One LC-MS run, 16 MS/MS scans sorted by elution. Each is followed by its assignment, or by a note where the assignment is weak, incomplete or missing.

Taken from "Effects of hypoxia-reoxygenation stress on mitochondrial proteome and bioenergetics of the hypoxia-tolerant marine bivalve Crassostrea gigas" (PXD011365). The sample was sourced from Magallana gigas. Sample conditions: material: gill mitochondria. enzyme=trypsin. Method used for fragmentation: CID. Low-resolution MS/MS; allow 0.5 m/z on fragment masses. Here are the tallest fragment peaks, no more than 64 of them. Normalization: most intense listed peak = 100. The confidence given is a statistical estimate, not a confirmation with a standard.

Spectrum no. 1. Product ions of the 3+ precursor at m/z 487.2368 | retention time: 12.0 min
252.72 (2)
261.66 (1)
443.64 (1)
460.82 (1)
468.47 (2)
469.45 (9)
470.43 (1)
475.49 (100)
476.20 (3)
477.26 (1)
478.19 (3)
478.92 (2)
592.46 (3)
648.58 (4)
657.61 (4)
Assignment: EFSGKYPEHTHK
P(correct): 0.90
Other contenders: none in contention
Modified residues: none
Peak annotations: b8^2+ at 469.45, y10^2+ at 592.46

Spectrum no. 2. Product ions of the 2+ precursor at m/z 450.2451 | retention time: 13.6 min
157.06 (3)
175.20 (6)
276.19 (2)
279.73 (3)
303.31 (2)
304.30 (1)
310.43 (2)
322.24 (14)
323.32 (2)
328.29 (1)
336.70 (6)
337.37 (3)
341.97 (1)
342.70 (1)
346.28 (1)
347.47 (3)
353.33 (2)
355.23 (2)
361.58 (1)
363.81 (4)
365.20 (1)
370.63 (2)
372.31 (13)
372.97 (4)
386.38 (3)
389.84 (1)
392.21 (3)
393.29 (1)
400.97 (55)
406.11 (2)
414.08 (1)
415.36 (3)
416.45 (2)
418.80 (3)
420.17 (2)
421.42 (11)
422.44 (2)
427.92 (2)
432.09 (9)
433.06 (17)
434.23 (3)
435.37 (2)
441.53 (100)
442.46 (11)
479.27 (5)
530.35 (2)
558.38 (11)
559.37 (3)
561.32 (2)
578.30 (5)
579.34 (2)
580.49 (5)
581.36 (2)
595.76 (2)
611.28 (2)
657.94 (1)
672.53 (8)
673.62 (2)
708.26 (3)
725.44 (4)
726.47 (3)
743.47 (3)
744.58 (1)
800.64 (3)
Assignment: VGANHVFR
P(correct): 0.99
Other contenders: none in contention
Modified residues: none
Taxon: Magallana gigas
Peak annotations: p-H2O^2+ at 441.53, y7^2+ at 400.97, y2 at 322.24, y6^2+ at 372.31, y4 at 558.38, y3 at 421.42, y5 at 672.53, y5^2+ at 336.70, y1 at 175.20, b6 at 578.30, b5 at 479.27, b7 at 725.44, y4^2+ at 279.73, b2 at 157.06, y4 isotope at 559.37, y6 at 743.47, y5 isotope at 673.62, b6-NH3 at 561.32, y3 isotope at 422.44, b6 isotope at 579.34, y6 isotope at 744.58

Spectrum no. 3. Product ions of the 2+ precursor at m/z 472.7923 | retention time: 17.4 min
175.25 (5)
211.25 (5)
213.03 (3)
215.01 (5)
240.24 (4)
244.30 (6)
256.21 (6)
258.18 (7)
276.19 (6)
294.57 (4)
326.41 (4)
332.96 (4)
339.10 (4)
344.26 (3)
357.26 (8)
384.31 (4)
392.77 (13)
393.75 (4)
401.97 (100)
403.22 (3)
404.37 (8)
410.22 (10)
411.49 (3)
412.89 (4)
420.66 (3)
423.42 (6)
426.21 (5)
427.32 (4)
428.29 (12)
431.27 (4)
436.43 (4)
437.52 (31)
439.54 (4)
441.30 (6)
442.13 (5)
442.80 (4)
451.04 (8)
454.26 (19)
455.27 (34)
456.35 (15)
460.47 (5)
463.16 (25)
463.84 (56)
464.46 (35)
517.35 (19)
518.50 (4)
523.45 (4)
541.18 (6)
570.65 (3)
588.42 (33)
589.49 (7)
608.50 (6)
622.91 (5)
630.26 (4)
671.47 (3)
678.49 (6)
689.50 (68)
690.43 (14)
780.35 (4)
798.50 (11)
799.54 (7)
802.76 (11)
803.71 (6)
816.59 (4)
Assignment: AALTALKEK
P(correct): 0.99
Other contenders: none in contention
Modified residues: none
Peak annotations: y7^2+ at 401.97, y6 at 689.50, p-H2O^2+ at 463.84, y5 at 588.42, y8^2+ at 437.52, y4 at 517.35, y6 isotope at 690.43, y7-H2O^2+ at 392.77, b5 at 428.29, b8 at 798.50, b5-H2O at 410.22, y3 at 404.37, b4 at 357.26, y5 isotope at 589.49, b8 isotope at 799.54, y2-H2O at 258.18, b3 at 256.21, y2 at 276.19, y4 isotope at 518.50, b6-H2O at 523.45, y6-H2O at 671.47

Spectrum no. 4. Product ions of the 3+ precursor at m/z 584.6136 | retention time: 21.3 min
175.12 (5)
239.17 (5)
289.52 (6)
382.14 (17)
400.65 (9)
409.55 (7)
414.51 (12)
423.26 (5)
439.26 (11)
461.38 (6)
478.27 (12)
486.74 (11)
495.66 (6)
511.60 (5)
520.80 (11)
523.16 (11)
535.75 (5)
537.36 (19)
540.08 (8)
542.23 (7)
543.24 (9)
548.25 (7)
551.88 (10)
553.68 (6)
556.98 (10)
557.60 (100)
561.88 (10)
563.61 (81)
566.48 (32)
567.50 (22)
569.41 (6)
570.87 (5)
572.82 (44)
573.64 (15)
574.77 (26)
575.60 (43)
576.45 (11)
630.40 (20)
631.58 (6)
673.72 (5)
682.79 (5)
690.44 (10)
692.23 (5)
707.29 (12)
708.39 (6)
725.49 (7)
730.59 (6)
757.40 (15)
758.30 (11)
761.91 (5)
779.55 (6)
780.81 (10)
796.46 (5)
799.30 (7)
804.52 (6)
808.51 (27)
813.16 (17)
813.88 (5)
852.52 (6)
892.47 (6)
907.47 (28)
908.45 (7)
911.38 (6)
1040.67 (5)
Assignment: HTNQNLHGAEM[Oxidation]NITR
P(correct): 0.98
Other contenders: none in contention
Modified residues: oxidation on M11
Peak annotations: y8 at 907.47, y13^2+ at 757.40, b9-H2O^2+ at 478.27, y9^2+ at 523.16, b10^2+ at 551.88, b6-H2O at 690.44, b14-NH3^2+ or b14-H2O^2+ at 780.81, b10-NH3^2+ or b10-H2O^2+ at 543.24, y8 isotope at 908.45, y6 at 779.55, y1 at 175.12, b2 at 239.17, b7^2+ at 423.26

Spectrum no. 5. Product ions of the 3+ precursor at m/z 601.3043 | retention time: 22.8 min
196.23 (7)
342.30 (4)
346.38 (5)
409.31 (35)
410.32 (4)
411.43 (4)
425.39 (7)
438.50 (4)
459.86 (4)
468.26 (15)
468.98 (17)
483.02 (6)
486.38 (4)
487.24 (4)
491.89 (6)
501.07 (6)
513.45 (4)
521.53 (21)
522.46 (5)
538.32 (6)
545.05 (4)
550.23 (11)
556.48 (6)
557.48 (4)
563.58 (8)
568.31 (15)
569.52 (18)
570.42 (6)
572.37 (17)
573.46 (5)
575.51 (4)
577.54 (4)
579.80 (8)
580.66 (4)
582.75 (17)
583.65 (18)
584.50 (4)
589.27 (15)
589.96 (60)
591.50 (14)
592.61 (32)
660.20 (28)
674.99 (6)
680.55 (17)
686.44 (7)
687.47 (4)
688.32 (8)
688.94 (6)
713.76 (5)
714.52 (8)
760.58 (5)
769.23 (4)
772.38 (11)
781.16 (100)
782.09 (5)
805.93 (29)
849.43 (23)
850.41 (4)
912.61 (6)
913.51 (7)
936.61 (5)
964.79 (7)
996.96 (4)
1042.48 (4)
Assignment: QIGGKPKEDYNYPHR
P(correct): 0.98
Other contenders: none in contention
Modified residues: none
Peak annotations: y13^2+ at 781.16, y3 at 409.31, y10^2+ at 660.20, y6 at 849.43, y4 at 572.37, b9-H2O^2+ at 468.26, b10-H2O^2+ or b10-NH3^2+ at 550.23, y5 at 686.44, y4 isotope at 573.46, y3 isotope at 410.32, y5 isotope at 687.47, y6 isotope at 850.41

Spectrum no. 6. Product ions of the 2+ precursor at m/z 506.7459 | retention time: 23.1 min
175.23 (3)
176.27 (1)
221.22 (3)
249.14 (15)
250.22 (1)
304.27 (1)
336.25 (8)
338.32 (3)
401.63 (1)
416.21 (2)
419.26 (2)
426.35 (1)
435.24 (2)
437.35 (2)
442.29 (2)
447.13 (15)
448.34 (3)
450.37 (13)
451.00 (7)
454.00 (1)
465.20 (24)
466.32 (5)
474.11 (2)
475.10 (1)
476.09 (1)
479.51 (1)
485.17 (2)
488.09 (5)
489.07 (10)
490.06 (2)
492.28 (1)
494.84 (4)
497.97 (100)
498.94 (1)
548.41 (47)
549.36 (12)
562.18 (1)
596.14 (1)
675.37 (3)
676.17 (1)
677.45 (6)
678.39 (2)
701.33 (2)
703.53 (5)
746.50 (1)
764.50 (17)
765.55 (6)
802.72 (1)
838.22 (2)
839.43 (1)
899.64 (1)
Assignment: [Gln->pyro-Glu]-QHSEPLYR
P(correct): 0.99
Other contenders: none in contention
Modified residues: cyclisation to pyroglutamate on the N-terminus
Taxon: Magallana gigas
Peak annotations: p-H2O^2+ at 497.97, y4 at 548.41, b4 at 465.20, y6 at 764.50, b4-H2O at 447.13, b2 at 249.14, y4 isotope at 549.36, b3 at 336.25, y6 isotope at 765.55, y5 at 677.45, b4 isotope at 466.32, a2 at 221.22, y2 at 338.32, b6 at 675.37, y1 at 175.23, a4 at 437.35, y5 isotope at 678.39, b6 isotope at 676.17

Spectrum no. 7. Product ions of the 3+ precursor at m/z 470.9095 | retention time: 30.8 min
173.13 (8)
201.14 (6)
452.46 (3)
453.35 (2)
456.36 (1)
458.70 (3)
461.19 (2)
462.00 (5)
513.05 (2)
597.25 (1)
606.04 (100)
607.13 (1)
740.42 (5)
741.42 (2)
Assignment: TVWSNSGGALGHPK
P(correct): 0.60
Other contenders: none in contention
Peak annotations: y12^2+ at 606.04, a2 at 173.13, b2 at 201.14, y11^2+ at 513.05

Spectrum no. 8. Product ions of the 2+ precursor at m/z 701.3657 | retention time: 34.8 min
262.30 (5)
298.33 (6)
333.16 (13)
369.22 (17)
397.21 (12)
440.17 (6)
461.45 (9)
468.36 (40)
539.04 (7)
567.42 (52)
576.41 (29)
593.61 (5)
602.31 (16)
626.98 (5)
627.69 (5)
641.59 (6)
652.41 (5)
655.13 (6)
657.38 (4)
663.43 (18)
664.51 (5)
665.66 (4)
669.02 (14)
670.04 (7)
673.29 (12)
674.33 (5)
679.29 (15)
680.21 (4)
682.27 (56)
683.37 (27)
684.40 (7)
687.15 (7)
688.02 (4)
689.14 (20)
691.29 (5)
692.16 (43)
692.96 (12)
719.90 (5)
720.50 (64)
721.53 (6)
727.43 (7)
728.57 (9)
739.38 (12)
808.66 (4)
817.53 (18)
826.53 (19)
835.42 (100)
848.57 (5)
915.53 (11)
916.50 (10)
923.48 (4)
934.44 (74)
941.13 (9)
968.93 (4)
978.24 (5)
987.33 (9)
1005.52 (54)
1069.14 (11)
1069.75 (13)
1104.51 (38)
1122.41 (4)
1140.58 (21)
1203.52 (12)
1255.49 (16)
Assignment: VVVVAVDGSDQADK
P(correct): 0.99
Other contenders: none in contention
Modified residues: none
Taxon: Magallana gigas
Peak annotations: y8 at 835.42, y9 at 934.44, y7 at 720.50, b7 at 682.27, y10 at 1005.52, b6 at 567.42, p-H2O^2+ at 692.16, b5 at 468.36, y11 at 1104.51, y5 at 576.41, b7 isotope at 683.37, b12 at 1140.58, b9 at 826.53, y6 at 663.43, a4 at 369.22, b13 at 1255.49, y12^2+ at 602.31, b11 at 1069.75, y3 at 333.16, b8 at 739.38, b4 at 397.21, y12 at 1203.52, y4 at 461.45, b3 at 298.33, y2 at 262.30, b9-H2O at 808.66, b10-H2O at 923.48

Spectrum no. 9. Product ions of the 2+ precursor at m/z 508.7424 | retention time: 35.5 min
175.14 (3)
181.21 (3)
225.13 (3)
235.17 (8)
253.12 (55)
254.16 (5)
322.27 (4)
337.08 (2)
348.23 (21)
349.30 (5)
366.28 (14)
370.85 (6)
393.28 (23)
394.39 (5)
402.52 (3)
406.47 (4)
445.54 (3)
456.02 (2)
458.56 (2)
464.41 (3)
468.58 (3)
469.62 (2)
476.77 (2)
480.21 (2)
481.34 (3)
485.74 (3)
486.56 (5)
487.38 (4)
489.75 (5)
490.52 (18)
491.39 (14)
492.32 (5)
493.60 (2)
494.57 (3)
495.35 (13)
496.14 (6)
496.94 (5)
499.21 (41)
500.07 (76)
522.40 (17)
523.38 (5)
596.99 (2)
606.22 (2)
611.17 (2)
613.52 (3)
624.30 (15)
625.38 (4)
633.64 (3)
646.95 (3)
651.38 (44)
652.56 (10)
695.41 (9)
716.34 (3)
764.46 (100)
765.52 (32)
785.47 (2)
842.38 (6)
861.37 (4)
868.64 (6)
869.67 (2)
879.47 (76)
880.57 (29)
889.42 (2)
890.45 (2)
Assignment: HDIEEAFR
P(correct): 0.99
Other contenders: none in contention
Modified residues: none
Peak annotations: y6 at 764.46, p-H2O^2+ at 500.07, y7 at 879.47, b2 at 253.12, y5 at 651.38, y6 isotope at 765.52, y7 isotope at 880.57, y3 at 393.28, b3-H2O at 348.23, y4 at 522.40, b5 at 624.30, b3 at 366.28, b4 at 495.35, y5 isotope at 652.56, b6 at 695.41, b2-H2O at 235.17, b7 at 842.38, y3 isotope at 394.39, y4 isotope at 523.38, y2 at 322.27, y7-H2O at 861.37, b5 isotope at 625.38, y1 at 175.14, a2 at 225.13, b5-H2O at 606.22

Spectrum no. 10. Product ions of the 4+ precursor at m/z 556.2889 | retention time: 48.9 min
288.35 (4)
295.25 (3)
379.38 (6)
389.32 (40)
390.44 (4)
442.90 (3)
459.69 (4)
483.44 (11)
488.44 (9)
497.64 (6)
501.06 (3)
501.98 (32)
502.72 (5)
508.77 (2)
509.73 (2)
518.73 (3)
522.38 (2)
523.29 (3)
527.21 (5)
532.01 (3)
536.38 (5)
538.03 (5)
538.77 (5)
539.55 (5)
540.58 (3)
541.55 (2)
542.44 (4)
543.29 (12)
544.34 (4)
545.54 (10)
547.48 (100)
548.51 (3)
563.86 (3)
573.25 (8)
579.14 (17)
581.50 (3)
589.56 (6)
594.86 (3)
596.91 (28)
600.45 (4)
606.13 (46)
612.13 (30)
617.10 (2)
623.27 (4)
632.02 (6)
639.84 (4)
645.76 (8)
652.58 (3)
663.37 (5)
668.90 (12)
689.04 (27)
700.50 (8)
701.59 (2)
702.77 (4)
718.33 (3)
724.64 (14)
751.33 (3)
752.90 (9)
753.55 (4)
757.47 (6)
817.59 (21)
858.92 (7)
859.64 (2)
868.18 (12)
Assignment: VTHNEAVQHFVNAGETVTLR
P(correct): 0.99
Other contenders: none in contention
Modified residues: none
Peak annotations: y3 at 389.32, b17^3+ at 612.13, b12^2+ at 689.04, b15^2+ at 817.59, b16^3+ at 579.14, b13^2+ at 724.64, b16^2+ at 868.18, b13^3+ at 483.44, b15^3+ at 545.54, y4 at 488.44, b14^2+ at 752.90, y6-H2O at 700.50, b10-H2O^2+ or b16-H2O^3+ at 573.25, y3 isotope at 390.44, y2 at 288.35, b7 at 751.33, y6 at 718.33, y6-H2O isotope at 701.59

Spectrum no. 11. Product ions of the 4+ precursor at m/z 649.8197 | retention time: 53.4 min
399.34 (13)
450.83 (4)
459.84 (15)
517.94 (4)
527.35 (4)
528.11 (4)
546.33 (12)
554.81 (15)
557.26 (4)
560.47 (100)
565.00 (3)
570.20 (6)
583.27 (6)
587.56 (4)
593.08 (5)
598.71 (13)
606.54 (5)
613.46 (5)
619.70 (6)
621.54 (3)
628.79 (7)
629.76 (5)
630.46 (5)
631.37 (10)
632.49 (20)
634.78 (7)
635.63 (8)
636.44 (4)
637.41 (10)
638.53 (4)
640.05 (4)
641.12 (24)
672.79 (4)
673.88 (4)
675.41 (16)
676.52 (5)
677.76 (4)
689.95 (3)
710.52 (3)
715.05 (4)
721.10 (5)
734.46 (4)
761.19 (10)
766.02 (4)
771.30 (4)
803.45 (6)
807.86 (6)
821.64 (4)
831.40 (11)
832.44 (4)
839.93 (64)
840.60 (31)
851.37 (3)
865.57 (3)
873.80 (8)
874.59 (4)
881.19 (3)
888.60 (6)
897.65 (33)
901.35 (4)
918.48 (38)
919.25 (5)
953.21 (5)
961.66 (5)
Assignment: RIEFEQDPNNQIM[Oxidation]VTEDFAKR
P(correct): 0.99
Other contenders: none in contention
Modified residues: oxidation on M13
Taxon: Magallana gigas
Peak annotations: y14^3+ at 560.47, y14^2+ at 839.93, b7 at 918.48, y15^2+ at 897.65, b5 at 675.41, b7^2+ at 459.84, y15^3+ at 598.71, b3 at 399.34, b4 at 546.33, y14-NH3^2+ or y14-H2O^2+ at 831.40, b6 at 803.45, b5 isotope at 676.52

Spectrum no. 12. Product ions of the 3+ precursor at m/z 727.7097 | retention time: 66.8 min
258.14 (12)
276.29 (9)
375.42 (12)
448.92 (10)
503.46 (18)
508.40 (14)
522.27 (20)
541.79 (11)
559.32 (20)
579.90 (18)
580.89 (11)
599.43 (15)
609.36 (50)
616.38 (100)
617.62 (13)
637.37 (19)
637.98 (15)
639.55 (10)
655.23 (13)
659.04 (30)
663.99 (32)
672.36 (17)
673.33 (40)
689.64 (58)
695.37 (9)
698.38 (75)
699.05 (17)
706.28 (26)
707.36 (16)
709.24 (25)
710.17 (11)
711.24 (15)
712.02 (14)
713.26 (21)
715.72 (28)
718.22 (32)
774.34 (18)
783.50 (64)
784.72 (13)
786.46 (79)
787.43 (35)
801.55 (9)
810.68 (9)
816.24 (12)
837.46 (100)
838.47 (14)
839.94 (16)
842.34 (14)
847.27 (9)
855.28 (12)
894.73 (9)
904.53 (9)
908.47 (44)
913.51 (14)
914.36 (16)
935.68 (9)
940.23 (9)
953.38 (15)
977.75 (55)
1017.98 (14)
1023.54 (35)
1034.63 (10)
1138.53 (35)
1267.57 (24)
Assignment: INKFIGLQEDDAIDSFVEK
P(correct): 0.99
Other contenders: none in contention
Modified residues: none
Peak annotations: b5 at 616.38, y7 at 837.46, b7 at 786.46, y12^2+ at 698.38, y14^2+ at 783.50, y17^2+ at 977.75, y5 at 609.36, y8 at 908.47, b6 or b12^2+ at 673.33, y9 at 1023.54, b7 isotope at 787.43, y10 at 1138.53, b12-H2O^2+ at 663.99, y11 at 1267.57, y4 at 522.27, b11^2+ at 637.37, b10^2+ at 579.90, y15^2+ at 839.94, b17^2+ at 953.38, y7 isotope at 838.47, y16^2+ at 913.51, b18^2+ at 1017.98, y2-H2O at 258.14, y18^2+ at 1034.63, y2 at 276.29

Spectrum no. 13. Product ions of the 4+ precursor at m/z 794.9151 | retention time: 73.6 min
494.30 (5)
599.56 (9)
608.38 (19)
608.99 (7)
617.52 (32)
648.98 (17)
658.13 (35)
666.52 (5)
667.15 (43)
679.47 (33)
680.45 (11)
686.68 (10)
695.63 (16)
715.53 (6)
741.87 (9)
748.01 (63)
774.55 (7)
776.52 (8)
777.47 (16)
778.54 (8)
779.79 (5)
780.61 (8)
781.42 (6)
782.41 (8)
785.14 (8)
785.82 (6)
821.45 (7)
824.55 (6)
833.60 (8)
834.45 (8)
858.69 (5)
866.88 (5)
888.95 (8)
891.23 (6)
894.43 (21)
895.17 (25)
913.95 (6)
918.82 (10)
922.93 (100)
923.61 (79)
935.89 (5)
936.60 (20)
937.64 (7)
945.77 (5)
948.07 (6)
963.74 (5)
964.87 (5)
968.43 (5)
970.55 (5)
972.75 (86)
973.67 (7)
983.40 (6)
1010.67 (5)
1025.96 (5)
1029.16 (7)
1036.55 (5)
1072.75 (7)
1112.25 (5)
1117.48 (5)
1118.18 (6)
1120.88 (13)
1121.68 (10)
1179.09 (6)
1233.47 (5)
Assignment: LHLQTEVDPSLVGGM[Oxidation]TVTIGDKFIDM[Oxidation]SLK
P(correct): 0.90
Other contenders: none in contention
Modified residues: oxidation on M15 and oxidation on M26
Peak annotations: y17^2+ at 922.93, y18^2+ at 972.75, y21^3+ at 748.01, b12^2+ at 667.15, b11^2+ at 617.52, y16^2+ at 894.43, b8 at 936.60, y18^3+ at 648.98, b13^2+ at 695.63, y13^2+ or y21-H2O^3+ at 741.87, b7 at 821.45, y20^2+ at 1072.75, b8 isotope at 937.64, y19^2+ at 1029.16, b18^2+ at 948.07, y4 at 494.30

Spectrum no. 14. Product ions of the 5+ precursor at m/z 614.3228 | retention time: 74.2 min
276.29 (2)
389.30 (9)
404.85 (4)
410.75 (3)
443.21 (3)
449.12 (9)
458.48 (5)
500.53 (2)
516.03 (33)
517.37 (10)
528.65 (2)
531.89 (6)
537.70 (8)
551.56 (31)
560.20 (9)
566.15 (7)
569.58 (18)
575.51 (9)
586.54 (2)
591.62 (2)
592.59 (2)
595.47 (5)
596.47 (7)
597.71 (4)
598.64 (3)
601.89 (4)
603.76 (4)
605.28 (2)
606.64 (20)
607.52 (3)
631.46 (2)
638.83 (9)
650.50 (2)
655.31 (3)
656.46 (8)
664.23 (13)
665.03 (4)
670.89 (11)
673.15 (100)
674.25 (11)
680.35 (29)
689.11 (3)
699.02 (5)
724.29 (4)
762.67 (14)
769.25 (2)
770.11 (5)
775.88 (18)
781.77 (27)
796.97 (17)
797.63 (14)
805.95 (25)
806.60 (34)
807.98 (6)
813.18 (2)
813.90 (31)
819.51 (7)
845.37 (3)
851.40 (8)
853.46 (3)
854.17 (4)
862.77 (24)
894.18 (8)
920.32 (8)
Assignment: KLEELLGDVHIEM[Oxidation]SLDQADRELQLTR
P(correct): 0.99
Other contenders: none in contention
Modified residues: oxidation on M13
Taxon: Magallana gigas
Peak annotations: y11^2+ at 673.15, y8^2+ or y13^3+ at 516.03, y9^2+ at 551.56, y20^3+ at 781.77, b14^2+ at 805.95, b15^2+ at 862.77, b14-H2O^2+ at 796.97, b13^2+ or y19^3+ at 762.67, y4 at 517.37, b15^3+ at 575.51, y3 at 389.30, b22^3+ or y22-NH3^3+ at 851.40, y2 at 276.29

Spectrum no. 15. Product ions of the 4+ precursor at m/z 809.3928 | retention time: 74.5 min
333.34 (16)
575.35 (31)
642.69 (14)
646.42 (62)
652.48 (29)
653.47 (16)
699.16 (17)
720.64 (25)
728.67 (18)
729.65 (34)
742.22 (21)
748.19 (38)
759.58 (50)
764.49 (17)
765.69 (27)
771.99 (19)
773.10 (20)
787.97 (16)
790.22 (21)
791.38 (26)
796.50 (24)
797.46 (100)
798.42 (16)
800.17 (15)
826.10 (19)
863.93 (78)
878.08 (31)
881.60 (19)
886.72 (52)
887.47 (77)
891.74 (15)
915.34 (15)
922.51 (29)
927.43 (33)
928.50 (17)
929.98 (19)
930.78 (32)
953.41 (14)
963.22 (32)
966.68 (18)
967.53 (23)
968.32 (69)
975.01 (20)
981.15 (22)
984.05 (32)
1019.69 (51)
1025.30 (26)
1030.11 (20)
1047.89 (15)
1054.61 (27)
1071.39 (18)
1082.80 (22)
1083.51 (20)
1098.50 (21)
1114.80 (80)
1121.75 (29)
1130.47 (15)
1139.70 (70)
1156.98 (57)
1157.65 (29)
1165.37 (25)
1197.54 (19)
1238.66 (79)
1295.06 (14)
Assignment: VLTEAGTKEDEYM[Oxidation]IGEAIAGM[Oxidation]AYLAELDAK
P(correct): 0.99
Other contenders: none in contention
Modified residues: oxidation on M13 and oxidation on M21
Taxon: Magallana gigas
Peak annotations: b23^2+ at 1238.66, y6 at 646.42, b22^2+ at 1156.98, b19^2+ at 1019.69, y7 at 759.58, b17^2+ at 927.43, b18^2+ at 984.05, y5 at 575.35, y8 at 922.51, b21^2+ at 1121.75, y15^2+ at 791.38, y11 at 1197.54, y3 at 333.34, b24^2+ at 1295.06

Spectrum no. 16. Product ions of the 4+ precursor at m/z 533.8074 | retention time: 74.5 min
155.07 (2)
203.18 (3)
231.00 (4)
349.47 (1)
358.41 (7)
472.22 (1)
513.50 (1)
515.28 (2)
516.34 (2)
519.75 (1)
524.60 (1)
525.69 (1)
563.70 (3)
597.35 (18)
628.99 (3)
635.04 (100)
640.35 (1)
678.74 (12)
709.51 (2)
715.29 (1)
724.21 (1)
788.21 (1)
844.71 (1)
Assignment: VMITLQLFDKIDPEKLTK
P(correct): 0.99
Other contenders: none in contention
Modified residues: none
Peak annotations: y16^3+ at 635.04, y15^3+ at 597.35, y17^3+ at 678.74, y6^2+ at 358.41, a2 at 203.18, y14^3+ at 563.70, b12^2+ at 709.51